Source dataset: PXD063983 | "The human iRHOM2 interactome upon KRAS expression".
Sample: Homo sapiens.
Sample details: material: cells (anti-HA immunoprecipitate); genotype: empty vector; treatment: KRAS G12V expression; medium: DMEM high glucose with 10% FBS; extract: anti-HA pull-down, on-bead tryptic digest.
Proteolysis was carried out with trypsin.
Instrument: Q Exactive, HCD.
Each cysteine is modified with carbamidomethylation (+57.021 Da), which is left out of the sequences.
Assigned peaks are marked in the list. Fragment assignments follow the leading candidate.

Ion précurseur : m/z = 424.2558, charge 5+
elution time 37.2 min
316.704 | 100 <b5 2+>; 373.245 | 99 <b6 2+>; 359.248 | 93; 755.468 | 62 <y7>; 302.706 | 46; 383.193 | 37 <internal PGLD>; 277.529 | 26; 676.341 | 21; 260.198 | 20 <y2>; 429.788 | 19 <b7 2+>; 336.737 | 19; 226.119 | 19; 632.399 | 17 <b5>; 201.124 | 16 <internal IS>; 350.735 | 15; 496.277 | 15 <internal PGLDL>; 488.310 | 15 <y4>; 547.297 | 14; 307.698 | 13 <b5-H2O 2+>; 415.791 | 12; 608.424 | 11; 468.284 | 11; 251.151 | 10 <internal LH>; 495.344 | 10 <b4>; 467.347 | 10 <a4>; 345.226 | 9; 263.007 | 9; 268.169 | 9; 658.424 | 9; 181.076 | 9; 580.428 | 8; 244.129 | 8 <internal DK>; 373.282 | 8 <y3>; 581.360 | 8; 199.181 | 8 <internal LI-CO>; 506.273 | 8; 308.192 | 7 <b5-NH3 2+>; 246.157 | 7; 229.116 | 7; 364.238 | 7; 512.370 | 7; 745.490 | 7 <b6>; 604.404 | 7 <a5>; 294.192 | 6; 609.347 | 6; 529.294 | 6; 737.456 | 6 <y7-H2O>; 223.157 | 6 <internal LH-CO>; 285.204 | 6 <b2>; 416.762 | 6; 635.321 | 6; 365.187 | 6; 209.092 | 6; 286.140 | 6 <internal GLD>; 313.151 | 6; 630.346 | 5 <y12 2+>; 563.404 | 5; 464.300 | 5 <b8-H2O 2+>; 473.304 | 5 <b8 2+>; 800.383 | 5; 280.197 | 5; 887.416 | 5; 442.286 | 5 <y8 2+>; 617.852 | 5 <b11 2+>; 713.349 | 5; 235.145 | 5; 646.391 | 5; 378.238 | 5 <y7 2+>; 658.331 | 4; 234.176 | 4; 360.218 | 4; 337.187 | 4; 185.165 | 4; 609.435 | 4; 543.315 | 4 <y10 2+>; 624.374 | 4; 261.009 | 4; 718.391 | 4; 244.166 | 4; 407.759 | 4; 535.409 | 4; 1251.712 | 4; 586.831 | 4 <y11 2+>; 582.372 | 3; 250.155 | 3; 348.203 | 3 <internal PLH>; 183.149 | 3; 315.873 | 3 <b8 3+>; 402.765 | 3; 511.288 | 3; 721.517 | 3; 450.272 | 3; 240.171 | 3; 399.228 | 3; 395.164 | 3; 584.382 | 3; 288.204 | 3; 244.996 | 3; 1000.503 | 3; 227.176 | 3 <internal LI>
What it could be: {"RKPLHLISSSDKPGLDLLK": 0.99}
Chemical formula: C95H165N27O27
Calculated monoisotopic mass: 2116.2368 Da
Precursor error: +2.7 ppm
Intensity explained: 50%
Bonds covered: 12 of 18
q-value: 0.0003
Taxon: Homo sapiens
Measured neutral mass: 2116.243 Da